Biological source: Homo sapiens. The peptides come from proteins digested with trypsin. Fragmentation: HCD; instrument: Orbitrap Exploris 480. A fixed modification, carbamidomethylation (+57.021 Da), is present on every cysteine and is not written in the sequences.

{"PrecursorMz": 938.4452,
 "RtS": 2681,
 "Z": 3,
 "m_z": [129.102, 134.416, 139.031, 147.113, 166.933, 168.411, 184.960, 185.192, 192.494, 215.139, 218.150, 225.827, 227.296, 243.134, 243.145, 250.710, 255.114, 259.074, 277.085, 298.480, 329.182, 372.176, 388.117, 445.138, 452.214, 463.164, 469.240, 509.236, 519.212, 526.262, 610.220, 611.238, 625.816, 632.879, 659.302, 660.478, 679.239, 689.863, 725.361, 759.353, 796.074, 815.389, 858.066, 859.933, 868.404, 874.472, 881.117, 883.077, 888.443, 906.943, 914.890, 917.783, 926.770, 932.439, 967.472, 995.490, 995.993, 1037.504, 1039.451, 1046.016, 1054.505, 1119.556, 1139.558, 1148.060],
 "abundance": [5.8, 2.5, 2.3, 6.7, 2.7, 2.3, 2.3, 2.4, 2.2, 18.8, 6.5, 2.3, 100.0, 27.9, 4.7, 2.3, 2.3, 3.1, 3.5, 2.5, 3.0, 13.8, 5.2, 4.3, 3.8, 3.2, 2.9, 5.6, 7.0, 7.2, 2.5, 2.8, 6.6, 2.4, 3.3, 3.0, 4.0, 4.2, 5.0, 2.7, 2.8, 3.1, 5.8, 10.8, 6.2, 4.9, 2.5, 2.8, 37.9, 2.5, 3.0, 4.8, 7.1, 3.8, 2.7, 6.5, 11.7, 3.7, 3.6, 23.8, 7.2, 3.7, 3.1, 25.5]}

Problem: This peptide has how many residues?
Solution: 25 residues in total.

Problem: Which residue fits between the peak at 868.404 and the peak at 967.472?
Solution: They sit 99.068 apart, and that matches valine (V) (residue mass 99.068).

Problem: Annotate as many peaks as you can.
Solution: 147.113 = y1, 218.150 = y2, 868.404 = y7, 967.472 = y8, 1054.505 = y9, 625.816 = y11++, 689.863 = y12++, 859.933 = y15++, 888.443 = y16++, 995.490 = y18++, 1046.016 = y19++, 1119.556 = y20++, 1148.060 = y21++, 243.134 = b2, 372.176 = b3, 519.212 = b4, 129.102 = y1-H2O, 329.182 = y3-H2O, 659.302 = b6-CH4SO, 215.139 = a2, 932.439 = prec-H2O+++, 243.145 = NK internal, 259.074 = EM[Oxidation]-H2O internal, 277.085 = EM[Oxidation] internal, 469.240 = PENK internal, 995.993 = y18++ iso1

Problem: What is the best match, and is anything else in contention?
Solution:
* LEEM[Oxidation]GFTDVGPENKPVSVQETYEAK (firm)

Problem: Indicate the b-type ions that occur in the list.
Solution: b2, b3 and b4.

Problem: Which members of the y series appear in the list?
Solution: y1, y2, y7, y8, y9, y11, y12, y15, y16, y18, y19, y20 and y21.

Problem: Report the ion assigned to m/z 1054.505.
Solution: m/z 1054.505 is identified as y9, representing the last 9 residues (SVQETYEAK), charge 1+.

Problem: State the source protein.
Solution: Septin-10 (SEPTIN10, Q9P0V9), residues 327 to 351.